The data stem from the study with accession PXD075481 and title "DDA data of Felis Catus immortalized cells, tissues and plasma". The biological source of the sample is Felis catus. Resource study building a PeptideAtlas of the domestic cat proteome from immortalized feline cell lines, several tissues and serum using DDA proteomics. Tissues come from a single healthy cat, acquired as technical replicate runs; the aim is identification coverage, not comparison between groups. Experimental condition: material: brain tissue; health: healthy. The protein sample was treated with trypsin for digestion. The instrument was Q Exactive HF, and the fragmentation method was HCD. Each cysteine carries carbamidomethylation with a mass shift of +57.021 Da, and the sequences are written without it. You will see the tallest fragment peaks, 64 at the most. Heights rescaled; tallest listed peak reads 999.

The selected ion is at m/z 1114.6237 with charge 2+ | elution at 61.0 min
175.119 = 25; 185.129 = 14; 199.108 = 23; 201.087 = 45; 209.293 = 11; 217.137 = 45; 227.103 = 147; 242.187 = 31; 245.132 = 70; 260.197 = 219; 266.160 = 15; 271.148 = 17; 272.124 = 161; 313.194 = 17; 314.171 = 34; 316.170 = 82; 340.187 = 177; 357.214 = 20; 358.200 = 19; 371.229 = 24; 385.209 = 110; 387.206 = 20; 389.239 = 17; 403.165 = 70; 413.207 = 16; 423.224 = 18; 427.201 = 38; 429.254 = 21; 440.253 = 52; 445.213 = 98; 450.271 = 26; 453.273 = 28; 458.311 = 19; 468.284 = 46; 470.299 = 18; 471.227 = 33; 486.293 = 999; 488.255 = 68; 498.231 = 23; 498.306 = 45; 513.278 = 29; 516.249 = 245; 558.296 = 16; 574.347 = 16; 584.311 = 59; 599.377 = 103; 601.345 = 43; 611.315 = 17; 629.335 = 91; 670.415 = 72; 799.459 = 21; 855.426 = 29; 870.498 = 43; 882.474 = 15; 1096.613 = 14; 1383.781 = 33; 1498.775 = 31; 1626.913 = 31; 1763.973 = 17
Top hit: LLTHHKDHFTQLAVEAVLR
Match confidence: fairly high
Monoisotopic mass: 2227.2226 Da | Share of listed intensity explained: 4% | Backbone bonds with an ion: 6 of 18 | Neutral mass: 2227.233 Da | Stretches of unproven order: L1-H4, H8-E15, A16-L18
Marked peaks: 175.119 (y(1)) | 458.311 (y(4)) | 1383.781 (y(12)) | 1498.775 (y(13)) | 1626.913 (y(14)) | 1763.973 (y(15)) | 882.474 (y(15)++)